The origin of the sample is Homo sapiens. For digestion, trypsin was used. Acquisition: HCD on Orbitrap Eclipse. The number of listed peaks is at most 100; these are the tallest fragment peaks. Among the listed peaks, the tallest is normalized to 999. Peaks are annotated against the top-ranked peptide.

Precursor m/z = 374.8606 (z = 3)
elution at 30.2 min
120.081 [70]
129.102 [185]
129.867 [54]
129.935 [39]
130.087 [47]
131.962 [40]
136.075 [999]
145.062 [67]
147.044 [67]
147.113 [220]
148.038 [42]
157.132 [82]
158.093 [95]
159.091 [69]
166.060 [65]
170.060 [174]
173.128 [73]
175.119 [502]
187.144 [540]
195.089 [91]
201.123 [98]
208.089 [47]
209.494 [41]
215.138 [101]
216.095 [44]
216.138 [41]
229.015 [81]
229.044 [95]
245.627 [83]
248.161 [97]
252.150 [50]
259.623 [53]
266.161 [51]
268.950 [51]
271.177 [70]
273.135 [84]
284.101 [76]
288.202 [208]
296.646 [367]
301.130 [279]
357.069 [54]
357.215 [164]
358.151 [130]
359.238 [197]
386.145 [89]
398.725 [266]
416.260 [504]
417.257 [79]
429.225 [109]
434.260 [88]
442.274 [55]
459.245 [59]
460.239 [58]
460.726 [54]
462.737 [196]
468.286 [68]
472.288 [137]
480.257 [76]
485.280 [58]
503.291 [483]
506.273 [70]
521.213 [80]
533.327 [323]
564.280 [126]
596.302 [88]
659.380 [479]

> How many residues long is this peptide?
10 amino acid residues.

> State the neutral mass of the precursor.
1121.560 Da. Working: subtract the proton mass 1.00728 from the m/z, then multiply by 3.

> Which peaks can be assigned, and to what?
136.075 immonium Y | 145.062 internal-SG | 158.093 y1-NH3+ | 175.119 y1+ | 195.089 internal-HG | 216.095 internal-SGA | 252.150 y5++ | 271.177 y2-NH3+ | 273.135 internal-YH-CO | 288.202 y2+ | 301.130 internal-YH | 358.151 internal-YHG | 359.238 y3+ | 398.725 y8++ | 416.260 y4+ | 480.257 y9++ | 485.280 y5-H2O+ | 503.291 y5+ | 521.213 b4+ | 659.380 y7+

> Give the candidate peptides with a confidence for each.
YYHGVSGALR - confident